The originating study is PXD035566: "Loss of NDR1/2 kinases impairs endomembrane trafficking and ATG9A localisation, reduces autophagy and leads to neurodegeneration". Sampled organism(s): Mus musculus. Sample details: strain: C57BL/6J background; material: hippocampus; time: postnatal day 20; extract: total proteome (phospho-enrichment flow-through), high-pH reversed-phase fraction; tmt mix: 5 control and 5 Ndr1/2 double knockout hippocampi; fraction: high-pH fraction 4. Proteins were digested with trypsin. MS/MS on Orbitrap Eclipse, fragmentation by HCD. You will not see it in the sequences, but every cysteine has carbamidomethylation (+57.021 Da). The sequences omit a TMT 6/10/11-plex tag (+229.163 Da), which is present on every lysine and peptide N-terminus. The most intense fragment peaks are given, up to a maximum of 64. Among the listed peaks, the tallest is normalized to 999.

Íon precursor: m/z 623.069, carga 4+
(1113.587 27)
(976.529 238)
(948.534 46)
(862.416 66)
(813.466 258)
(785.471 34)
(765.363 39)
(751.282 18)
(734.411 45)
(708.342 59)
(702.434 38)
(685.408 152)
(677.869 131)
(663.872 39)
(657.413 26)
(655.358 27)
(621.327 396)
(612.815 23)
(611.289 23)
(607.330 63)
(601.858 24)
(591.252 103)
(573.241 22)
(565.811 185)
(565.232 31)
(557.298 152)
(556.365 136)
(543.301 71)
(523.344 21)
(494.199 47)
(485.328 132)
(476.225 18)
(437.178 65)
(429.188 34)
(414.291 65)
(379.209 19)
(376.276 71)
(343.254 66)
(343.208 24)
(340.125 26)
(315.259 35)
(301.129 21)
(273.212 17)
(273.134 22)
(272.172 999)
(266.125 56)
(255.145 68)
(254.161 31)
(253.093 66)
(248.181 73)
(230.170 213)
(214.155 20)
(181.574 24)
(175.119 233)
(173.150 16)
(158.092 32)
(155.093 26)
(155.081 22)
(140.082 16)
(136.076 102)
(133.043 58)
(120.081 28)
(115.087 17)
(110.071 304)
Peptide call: LAAAEQYHQILCPGPSHDPR
Probability correct: 99%
Mods: only the fixed ones | Chemical formula: C106[13C]4H170N31[15N]O32S | Share of listed intensity explained: 83% | Cleavages seen: 17 of 19 | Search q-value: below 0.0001 | Species: Mus musculus | Observed mass: 2488.247 Da | Order not fixed by the main ion series: S16-D18
Matched peaks: 175.12 (y1); 272.17 (y2); 611.29 (y5); 708.34 (y6); 765.36 (y7); 862.42 (y8); 343.25 (b1); 414.29 (b2); 485.33 (b3); 556.37 (b4); 685.41 (b5); 813.47 (b6); 976.53 (b7); 1113.59 (b8); 557.30 (b8^2+); 621.33 (b9^2+); 677.87 (b10^2+); 734.41 (b11^2+); 158.09 (y1-NH3); 254.16 (y2-H2O); 255.15 (y2-NH3); 612.82 (b9-NH3^2+); 315.26 (a1); 657.41 (a5); 785.47 (a6); 948.53 (a7); 155.08 (internal-PG); 253.09 (internal-HD); 266.13 (internal-HQ); 273.13 (internal-YH-CO); 301.13 (internal-YH); 340.13 (internal-SHD); 379.21 (internal-HQI); 429.19 (internal-QYH); 437.18 (internal-PSHD); 476.23 (internal-PGPSH); 591.25 (internal-PGPSHD); 110.07 (imm(H)); 133.04 (imm(C(cam))); 136.08 (imm(Y)); 230.17 (whole tag)